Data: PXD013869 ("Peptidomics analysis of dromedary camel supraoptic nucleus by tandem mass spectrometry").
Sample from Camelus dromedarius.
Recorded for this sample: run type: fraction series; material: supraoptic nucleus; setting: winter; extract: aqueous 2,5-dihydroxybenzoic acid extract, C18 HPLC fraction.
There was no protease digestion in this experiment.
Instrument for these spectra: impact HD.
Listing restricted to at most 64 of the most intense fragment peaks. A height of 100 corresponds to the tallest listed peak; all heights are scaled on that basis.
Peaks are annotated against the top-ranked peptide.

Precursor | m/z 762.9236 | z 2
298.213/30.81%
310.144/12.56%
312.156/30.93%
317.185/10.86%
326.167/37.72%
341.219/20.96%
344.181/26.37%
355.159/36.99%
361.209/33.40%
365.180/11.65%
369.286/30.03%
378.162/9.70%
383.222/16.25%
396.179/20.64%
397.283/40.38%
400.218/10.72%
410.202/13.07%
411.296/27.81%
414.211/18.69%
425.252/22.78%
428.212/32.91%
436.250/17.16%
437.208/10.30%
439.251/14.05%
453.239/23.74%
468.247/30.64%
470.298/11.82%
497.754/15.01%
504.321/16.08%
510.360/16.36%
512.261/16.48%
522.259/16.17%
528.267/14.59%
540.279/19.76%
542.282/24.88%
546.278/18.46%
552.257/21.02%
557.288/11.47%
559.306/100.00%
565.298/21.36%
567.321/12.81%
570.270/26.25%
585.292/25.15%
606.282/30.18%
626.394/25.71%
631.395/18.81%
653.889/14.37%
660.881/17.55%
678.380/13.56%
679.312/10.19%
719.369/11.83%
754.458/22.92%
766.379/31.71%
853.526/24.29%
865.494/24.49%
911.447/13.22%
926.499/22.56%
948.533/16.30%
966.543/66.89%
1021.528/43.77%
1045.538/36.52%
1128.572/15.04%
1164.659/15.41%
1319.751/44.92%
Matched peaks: y3 = 361.209; y5 = 559.306; y10 = 1128.572; b4 = 397.283; b6 = 631.395; b8 = 865.494; b9 = 966.543; y3-NH3 = 344.181; y5-NH3 = 542.282; b9-H2O = 948.533; a4 = 369.286; internal PTTQ = 428.212; internal PHSFT = 570.270
Top candidate: LGLLPHSFTPTTQL, probability 90%
Modifications: none; Elemental formula: C71H113N17O20; Calculated mass: 1523.8348 Da; Precursor error: -1.4 ppm; Matched intensity: 30%; Backbone bonds with an ion: 5 of 13; Neutral mass: 1523.833 Da